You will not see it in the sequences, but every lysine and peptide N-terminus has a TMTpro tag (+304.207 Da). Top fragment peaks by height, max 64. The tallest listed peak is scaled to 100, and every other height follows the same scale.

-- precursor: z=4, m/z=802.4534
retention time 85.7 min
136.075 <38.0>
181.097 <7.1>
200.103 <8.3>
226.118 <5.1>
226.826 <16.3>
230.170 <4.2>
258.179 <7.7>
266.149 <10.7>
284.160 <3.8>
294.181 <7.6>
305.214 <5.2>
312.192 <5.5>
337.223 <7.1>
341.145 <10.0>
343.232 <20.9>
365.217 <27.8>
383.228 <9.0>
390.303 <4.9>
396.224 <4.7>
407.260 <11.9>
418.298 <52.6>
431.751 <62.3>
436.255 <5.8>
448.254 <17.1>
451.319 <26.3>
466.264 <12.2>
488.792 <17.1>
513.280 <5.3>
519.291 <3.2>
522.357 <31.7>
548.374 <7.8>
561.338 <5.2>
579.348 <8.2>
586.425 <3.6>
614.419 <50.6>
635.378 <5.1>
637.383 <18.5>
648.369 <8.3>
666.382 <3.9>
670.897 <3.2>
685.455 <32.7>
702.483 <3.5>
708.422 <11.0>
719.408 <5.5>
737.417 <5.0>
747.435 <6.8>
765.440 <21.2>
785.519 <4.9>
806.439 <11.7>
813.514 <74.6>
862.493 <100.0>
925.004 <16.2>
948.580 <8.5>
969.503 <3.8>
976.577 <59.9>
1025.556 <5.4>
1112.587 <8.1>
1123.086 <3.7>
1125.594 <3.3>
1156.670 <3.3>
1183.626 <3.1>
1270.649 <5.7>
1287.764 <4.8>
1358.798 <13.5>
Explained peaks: 451.319 = y1+, 522.357 = y2+, 637.383 = y3+, 708.422 = y4+, 765.440 = y5+, 383.228 = y5++, 862.493 = y6+, 431.751 = y6++, 1025.556 = y7+, 513.280 = y7++, 1112.587 = y8+, 1183.626 = y9+, 1270.649 = y10+, 925.004 = y16++, 418.298 = b1+, 614.419 = b3+, 685.455 = b4+, 813.514 = b5+, 976.577 = b6+, 1287.764 = b9+, 1358.798 = b10+, 747.435 = y5-H2O+, 1156.670 = b8-H2O+, 390.303 = a1+, 586.425 = a3+, 785.519 = a5+, 948.580 = a6+, 200.103 = internal AQ, 226.118 = internal PGA, 266.149 = internal APP, 294.181 = internal PTI-H2O, 312.192 = internal PTI, 341.145 = internal PGAD, 365.217 = internal PPAV, 396.224 = internal PVAQ, 466.264 = internal PPAVT, 579.348 = internal PPAVTI, 136.075 = immonium Y, 305.214 = intact tag
Assignment: LPVAQYPTIAPPAVTISASYPGADAK
Reliability: 99%
Formula: C136[13C]14H238N30[15N]4O42
Calculated monoisotopic mass: 3205.7884 Da
Mass error: -1.2 ppm
Explained intensity: 80%
Measured neutral mass: 3205.784 Da
Order not fixed by the main ion series: P2-V3, P7-I9, P11-I16

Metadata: Protein digestion was performed with trypsin. Data were collected on Orbitrap Fusion Lumos.